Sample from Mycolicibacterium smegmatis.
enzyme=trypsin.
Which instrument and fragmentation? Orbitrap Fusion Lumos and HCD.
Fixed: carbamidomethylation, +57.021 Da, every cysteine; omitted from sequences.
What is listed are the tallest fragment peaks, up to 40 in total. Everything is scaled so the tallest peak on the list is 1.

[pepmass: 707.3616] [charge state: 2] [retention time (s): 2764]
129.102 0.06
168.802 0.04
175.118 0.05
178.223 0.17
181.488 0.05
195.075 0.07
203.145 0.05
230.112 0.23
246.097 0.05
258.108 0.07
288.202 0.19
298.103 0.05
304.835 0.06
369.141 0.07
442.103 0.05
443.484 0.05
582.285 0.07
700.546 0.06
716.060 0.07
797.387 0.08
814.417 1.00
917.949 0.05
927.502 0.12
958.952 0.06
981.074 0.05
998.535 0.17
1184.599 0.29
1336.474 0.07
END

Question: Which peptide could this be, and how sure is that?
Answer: TQGEALPWQDLR (confidence 99%)

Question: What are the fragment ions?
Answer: 175.118 is y1, 288.202 is y2, 814.417 is y6, 927.502 is y7, 998.535 is y8, 1184.599 is y10, 230.112 is b2, 797.387 is y6-NH3, 582.285 is b6-H2O, 258.108 is int(GEA)